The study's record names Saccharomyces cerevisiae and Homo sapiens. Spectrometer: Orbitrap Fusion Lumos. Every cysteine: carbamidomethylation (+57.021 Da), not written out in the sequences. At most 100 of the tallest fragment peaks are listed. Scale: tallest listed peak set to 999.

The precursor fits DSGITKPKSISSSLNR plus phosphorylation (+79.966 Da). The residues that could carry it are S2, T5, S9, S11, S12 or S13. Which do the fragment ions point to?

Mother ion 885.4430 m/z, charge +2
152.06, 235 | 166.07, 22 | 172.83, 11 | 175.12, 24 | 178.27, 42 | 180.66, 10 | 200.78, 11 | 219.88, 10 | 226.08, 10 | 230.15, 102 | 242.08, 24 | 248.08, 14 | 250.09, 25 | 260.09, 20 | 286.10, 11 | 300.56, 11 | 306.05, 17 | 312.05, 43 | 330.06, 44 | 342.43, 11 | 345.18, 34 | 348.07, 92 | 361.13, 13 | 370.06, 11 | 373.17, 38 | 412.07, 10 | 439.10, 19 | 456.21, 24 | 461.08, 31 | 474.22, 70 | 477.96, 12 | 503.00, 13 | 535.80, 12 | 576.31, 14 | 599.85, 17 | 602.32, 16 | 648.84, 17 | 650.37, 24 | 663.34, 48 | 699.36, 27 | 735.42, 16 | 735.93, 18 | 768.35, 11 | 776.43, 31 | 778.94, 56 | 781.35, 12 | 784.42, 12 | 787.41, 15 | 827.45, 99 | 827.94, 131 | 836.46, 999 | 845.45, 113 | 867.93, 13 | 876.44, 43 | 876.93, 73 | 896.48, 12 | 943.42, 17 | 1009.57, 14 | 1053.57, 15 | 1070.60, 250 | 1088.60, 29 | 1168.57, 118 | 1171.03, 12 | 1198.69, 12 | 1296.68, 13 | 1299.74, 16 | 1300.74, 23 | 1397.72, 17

S9 is the site: DSGITKPKS[+79.9663]ISSSLNR. Putting the modification on S9 matches y6 at 663.34 and y7 at 776.43; putting it on S11 does not. Checked against y5 at 576.31, y6 at 663.34 and y7 at 776.43: S9 fits, no fit for S12. S9 accounts for b5 at 474.22, y11++ at 648.84 and y10 at 1168.57, which T5 cannot do.

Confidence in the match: confident
Peaks accounted for:
y1 175.12
int. TK 230.15
b3-H2O 242.08
b3 260.09
a4 345.18
b4 373.17
b5-H2O 456.21
b5 474.22
y10-H3PO4++ 535.80
y5 576.31
y11-H3PO4++ 599.85
b6 602.32
y11++ 648.84
y12-H3PO4++ 650.37
y6 663.34
b7 699.36
y14-H3PO4++ 735.42
y14-H3PO4++ M+1 735.93
y7 776.43
y15-H3PO4++ 778.94
p-H3PO4++ 836.46
y8-H3PO4 845.45
p-H2O++ 876.44
p-NH3++ 876.93
b9-H3PO4 896.48
y8 943.42
b10-H3PO4 1009.57
y10-H3PO4 1070.60
y10 1168.57
y11-H3PO4 1198.69
y11 1296.68
y12-H3PO4 1299.74
y12-H3PO4 M+1 1300.74
y12 1397.72